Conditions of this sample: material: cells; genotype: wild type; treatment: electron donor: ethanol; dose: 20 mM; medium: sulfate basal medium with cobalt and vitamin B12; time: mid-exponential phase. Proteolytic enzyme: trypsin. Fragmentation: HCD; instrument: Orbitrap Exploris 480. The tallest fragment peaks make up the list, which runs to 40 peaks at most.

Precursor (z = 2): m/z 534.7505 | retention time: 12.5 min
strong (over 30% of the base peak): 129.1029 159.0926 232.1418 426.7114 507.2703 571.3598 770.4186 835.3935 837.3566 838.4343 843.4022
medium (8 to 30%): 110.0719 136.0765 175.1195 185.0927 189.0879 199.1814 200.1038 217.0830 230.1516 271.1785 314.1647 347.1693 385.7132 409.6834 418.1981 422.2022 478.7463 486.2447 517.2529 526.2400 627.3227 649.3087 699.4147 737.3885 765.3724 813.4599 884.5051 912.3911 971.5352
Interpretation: SEWYRDGR (95%)
Mods: none
Formula: C46H65N15O15
Theoretical neutral mass: 1067.4785 Da
Precursor mass error: +7.5 ppm
Stretches of unproven order: S1-E2, W3-R5
Identified fragments:
y1: 175.1195
y2: 232.1418
y3: 347.1693
y6²⁺: 426.7114
b2: 217.0830
b6: 837.3566
y4-NH3: 486.2447
y5-NH3: 649.3087
y6-NH3: 835.3935
y6-NH3²⁺: 418.1981
a2: 189.0879
p-NH3²⁺: 526.2400
Y immonium: 136.0765
W immonium: 159.0926
Likely interfering peptide: PSANQPLSVR [z=2] - b2 185.0927, y5 571.3598, y6 699.4147, y7 813.4599, y8 884.5051, y9 971.5352